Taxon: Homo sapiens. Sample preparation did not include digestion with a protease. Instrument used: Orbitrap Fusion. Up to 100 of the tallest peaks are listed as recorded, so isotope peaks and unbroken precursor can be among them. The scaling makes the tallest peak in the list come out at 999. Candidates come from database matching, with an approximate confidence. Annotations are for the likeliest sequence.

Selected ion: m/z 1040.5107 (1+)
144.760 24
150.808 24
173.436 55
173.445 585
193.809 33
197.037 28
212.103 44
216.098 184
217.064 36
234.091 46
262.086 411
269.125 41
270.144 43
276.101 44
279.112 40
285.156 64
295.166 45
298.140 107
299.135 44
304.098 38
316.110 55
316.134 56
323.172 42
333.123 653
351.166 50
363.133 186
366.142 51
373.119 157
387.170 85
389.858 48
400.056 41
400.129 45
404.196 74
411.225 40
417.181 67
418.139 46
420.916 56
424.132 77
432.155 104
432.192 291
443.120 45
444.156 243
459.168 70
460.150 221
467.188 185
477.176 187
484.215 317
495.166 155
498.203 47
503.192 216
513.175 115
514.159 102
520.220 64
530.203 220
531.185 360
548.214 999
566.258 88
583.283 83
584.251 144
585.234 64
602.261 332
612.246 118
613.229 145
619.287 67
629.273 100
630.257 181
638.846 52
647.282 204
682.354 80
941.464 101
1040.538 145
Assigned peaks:
- 295.17: y2
- 216.10: b2
- 363.13: b3
- 477.18: b4
- 548.21: b5
- 647.28: b6
- 299.14: b3-CH4SO
- 459.17: b4-H2O
- 460.15: b4-NH3
- 484.22: b5-CH4SO
- 530.20: b5-H2O
- 531.19: b5-NH3
- 583.28: b6-CH4SO
- 629.27: b6-H2O
- 630.26: b6-NH3
- 682.35: b7-CH4SO
- 520.22: a5
- 619.29: a6
- 285.16: int(NAV)
- 333.12: int(M[Oxidation]NA)
- 432.19: int(M[Oxidation]NAV)
ID: SQM[Oxidation]NAVVYL
Match confidence: 0.99
Runners-up: nothing close
Modified residues: oxidation on M3
Monoisotopic mass: 1039.5008 Da
Share of listed intensity explained: 48%
Protein match: Chromodomain-helicase-DNA-binding protein 1 (CHD1, O14646)
Position in protein: 554-562
Stretches of unproven order: S1-Q2, Y8-L9